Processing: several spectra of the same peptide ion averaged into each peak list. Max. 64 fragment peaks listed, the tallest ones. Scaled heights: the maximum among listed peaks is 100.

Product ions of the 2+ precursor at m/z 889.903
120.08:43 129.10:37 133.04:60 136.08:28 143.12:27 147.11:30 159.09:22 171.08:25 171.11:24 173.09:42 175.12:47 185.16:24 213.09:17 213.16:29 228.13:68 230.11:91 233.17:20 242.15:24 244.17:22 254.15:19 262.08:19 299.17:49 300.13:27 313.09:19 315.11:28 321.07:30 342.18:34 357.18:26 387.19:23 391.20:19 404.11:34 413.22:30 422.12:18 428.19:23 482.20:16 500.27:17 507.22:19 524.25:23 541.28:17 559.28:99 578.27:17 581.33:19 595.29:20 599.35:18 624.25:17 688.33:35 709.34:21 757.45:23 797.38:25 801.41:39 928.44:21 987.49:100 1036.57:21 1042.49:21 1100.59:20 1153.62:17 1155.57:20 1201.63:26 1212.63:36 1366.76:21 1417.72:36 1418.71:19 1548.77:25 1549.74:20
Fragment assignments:
m/z 624.25: y5
m/z 228.13: b2
m/z 342.18: b3
m/z 413.22: b4
m/z 541.28: b6
m/z 797.38: b9
m/z 928.44: b10
m/z 1042.49: b11
m/z 1155.57: b12
m/z 524.25: b6-NH3
m/z 595.29: b7-NH3
m/z 709.34: b8-NH3
m/z 133.04: C(cam) immonium
Match: INNAGAANAMNLC[Carbamidomethyl]C[Carbamidomethyl]TAL, 0.99
Molecular formula: C70H119N23O25S3; Monoisotopic mass: 1777.7910 Da; Intensity explained: 20%; Backbone bonds with an ion: 8 of 16; Source protein: Glycerol-3-phosphate acyltransferase (plsB, P0A7A7); Position in protein: 516-532

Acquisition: Source organism: Escherichia coli. Peptide fragmentation: HCD.